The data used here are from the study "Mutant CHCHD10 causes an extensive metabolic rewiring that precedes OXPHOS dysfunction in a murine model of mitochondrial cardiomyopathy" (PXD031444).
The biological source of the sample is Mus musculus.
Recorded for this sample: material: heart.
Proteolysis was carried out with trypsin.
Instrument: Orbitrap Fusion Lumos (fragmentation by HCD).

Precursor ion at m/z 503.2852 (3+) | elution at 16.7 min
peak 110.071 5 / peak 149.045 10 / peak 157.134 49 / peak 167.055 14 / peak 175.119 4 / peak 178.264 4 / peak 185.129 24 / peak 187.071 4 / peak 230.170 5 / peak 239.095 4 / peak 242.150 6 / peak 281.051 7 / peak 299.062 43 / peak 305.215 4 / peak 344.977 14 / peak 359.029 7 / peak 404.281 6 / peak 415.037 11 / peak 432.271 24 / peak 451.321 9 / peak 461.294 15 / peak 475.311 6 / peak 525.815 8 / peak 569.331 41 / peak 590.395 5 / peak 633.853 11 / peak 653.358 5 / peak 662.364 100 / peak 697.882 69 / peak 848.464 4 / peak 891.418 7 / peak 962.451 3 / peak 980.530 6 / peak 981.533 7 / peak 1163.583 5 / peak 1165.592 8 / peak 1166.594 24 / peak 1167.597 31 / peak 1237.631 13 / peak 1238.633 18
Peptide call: LAGESESNLRK[+304.2071]
Probability: 0.99
Modifications: a TMTpro tag on K11
Formula: C57[13C]7H111N17[15N]2O22
Calculated monoisotopic mass: 1506.8327 Da
Error: +0.7 ppm
Explained intensity: 55%
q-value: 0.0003
Protein match: Transitional endoplasmic reticulum ATPase (Vcp, Q01853)
Taxon: Mus musculus
Annotated peaks: 662.364: y9²⁺, 697.882: y10²⁺, 157.134: a2, 569.331: y7²⁺, 185.129: b2, 461.294: y5²⁺, 633.853: y8²⁺, 451.321: y1, 525.815: y6²⁺, 242.150: b3, 653.358: y9-H2O²⁺, 590.395: y2-NH3, 305.215: tag ion, 187.071: int(GE)